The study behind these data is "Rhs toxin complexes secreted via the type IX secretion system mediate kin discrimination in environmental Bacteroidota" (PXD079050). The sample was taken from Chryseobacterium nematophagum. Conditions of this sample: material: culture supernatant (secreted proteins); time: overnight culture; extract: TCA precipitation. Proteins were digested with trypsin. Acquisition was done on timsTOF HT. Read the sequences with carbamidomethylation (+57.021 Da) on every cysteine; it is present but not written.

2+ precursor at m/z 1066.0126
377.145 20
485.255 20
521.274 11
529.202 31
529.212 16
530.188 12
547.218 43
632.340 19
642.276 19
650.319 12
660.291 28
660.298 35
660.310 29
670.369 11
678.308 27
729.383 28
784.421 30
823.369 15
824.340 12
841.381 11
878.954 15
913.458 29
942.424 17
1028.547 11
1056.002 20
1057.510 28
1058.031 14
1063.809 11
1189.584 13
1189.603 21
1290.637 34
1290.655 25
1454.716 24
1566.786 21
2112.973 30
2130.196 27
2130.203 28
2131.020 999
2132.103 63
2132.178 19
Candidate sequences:
* DNFSTIYTYLENGKYFR [99%]
Modifications: none
Elemental formula: C99H139N23O30
Error: +2.3 ppm
Share of listed intensity explained: 73%
Bonds covered: 9 of 16
Identified fragments:
377.145 20 b3
485.255 20 y3
521.274 11 n/a
529.202 31 n/a
529.212 16 n/a
530.188 12 n/a
547.218 43 b5-H2O
632.340 19 n/a
642.276 19 n/a
650.319 12 a6
660.291 28 n/a
660.298 35 b6-H2O
660.310 29 n/a
670.369 11 y5
678.308 27 b6
729.383 28 n/a
784.421 30 y6
823.369 15 b7-H2O
824.340 12 b7-NH3
841.381 11 b7
878.954 15 n/a
913.458 29 y7
942.424 17 b8
1028.547 11 n/a
1056.002 20 n/a
1057.510 28 prec-NH3 2+
1058.031 14 n/a
1063.809 11 n/a
1189.584 13 n/a
1189.603 21 y9
1290.637 34 n/a
1290.655 25 y10
1454.716 24 n/a
1566.786 21 y12
2112.973 30 n/a
2130.196 27 n/a
2130.203 28 n/a
2131.020 999 prec
2132.103 63 n/a
2132.178 19 n/a